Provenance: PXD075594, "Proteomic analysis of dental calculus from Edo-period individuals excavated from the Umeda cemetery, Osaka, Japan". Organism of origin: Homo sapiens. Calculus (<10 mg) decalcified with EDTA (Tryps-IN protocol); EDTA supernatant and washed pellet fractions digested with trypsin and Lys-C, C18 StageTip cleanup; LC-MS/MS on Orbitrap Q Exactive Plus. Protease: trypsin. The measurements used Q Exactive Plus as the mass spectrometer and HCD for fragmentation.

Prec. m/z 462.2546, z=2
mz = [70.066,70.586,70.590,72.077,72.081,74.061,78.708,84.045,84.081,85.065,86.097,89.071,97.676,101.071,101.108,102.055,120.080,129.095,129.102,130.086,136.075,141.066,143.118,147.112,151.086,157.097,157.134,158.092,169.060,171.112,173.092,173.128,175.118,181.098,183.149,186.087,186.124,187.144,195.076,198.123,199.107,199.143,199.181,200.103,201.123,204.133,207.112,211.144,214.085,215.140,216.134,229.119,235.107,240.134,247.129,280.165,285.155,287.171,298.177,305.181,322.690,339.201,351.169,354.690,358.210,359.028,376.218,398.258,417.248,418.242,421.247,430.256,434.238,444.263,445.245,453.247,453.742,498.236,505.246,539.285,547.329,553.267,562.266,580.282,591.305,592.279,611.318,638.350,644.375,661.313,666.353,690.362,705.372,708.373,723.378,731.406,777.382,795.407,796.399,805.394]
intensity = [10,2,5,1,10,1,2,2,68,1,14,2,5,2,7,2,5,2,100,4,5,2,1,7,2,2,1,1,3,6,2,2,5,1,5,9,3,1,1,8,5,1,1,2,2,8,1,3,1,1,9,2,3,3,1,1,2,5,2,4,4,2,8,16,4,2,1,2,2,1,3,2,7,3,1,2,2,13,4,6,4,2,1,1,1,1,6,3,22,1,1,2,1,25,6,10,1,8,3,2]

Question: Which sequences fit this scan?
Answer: KSPLFM(+15.99)GK
Conf.: firm, 99%

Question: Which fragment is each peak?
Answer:
70.066 imm P
84.081 imm K-NH3
86.097 imm L/I
101.108 a1
120.080 imm F
129.102 y1-H2O
130.086 y1-NH3
147.112 y1
186.124 y2-H2O
198.123 b2-H2O
199.107 b2-NH3
204.133 y2
216.134 b2
280.165 int. SPL-H2O
287.171 b5++
298.177 int. SPL
322.690 y6-CH4SO++
351.169 y3
354.690 y6++
358.210 int. PLF
430.256 precursor-CH4SO++
434.238 y4-CH4SO
445.245 int. SPLF
453.247 precursor-H2O++
453.742 precursor-NH3++
498.236 y4
505.246 int. PLFM(+15.99)
562.266 int. PLFM(+15.99)G
611.318 y5
644.375 y6-CH4SO
708.373 y6
731.406 y7-CH4SO
795.407 y7